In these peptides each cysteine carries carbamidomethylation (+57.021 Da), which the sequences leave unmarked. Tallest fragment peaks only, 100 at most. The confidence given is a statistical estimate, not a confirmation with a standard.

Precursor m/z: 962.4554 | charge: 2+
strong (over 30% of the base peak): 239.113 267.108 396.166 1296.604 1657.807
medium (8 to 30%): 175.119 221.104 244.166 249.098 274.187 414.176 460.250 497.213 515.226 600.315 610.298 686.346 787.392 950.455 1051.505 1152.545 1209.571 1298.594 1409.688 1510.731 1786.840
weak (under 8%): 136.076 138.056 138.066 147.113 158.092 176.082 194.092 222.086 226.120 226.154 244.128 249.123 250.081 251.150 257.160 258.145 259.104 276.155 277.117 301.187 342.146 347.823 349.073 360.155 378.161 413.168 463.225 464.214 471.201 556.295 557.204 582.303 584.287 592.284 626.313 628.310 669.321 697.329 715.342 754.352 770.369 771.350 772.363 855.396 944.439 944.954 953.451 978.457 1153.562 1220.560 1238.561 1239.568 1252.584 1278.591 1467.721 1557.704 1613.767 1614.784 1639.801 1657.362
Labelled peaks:
imm Y 136.076
y1-NH3 158.092
y1 175.119
a2 239.113
b2-H2O 249.098
int. FT 249.123
y2-NH3 257.160
int. ISG 258.145
b2 267.108
y2 274.187
int. EF 277.117
b3-H2O 396.166
int. PEGE 413.168
b3 414.176
y4 460.250
b4-H2O 497.213
b4 515.226
a5 600.315
b5-H2O 610.298
b5 628.310
y6-NH3 669.321
y6 686.346
b6-H2O 697.329
b6 715.342
b7-H2O 754.352
y7-NH3 770.369
b7 772.363
y7 787.392
b8-H2O 855.396
y8 950.455
prec-H2O^2 953.451
y9 1051.505
y10 1152.545
y11 1209.571
b11-H2O 1220.560
b11 1238.561
b11 iso1 1239.568
y12-H2O 1278.591
y12 1296.604
y13 1409.688
y14 1510.731
y15-H2O 1639.801
y15 1657.807
y16 1786.840
Interpretation: HEFTISGTTYTPEGEVR
Conf.: very high, 99%
Chemical formula: C84H126N22O30 | Error: -2.5 ppm | Share of listed intensity explained: 84% | Source protein: Sarcoplasmic/endoplasmic reticulum calcium ATPase 3 (ATP2A3, Q93084) | Protein positions: 380-396 | Species: Homo sapiens

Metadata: Sample species: Homo sapiens. Experimental condition: clinical group: rheumatoid arthritis; material: CD8+ T cells; method: LC-MS/MS Q Exactive. For these spectra the fragmentation method was HCD.